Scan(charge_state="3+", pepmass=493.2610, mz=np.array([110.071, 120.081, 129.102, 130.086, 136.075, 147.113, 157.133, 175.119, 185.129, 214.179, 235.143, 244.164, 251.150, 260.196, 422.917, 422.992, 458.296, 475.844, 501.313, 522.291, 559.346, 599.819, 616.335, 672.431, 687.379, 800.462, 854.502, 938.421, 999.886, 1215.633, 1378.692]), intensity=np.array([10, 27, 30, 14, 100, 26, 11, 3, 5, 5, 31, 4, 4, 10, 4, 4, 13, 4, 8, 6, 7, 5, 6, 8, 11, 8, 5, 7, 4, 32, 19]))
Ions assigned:
147.113 → y1
260.196 → y2
458.296 → y4
559.346 → y5
672.431 → y6
522.291 → y9++
1215.633 → y11
1378.692 → y12
129.102 → y1-H2O
130.086 → y1-NH3
235.143 → a2
251.150 → HL internal
110.071 → imm. H
120.081 → imm. F
136.075 → imm. Y
Putative IDs:
#1 VYGDFSHLTPTIK - 0.99
Modifications: none; Calculated mass: 1476.7613 Da; Intensity explained: 78%; Specificity: one end was not made by the enzyme; Order not shown by the fragments: G3-D4, F5-H7, P10-T11

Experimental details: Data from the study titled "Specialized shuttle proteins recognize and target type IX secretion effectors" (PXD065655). Organism of origin: Flavobacterium johnsoniae. Sample details: strain: CJ1827 (streptomycin-resistant derivative of ATCC 17061); material: cell lysate; medium: Casitone Yeast Extract (CYE); extract: anti-GFP co-immunoprecipitation after DSSO cross-linking. The protease here was trypsin. Spectra were acquired on Q Exactive Plus. Fragment peaks have been charge-reduced to 1+ wherever their charge could be determined.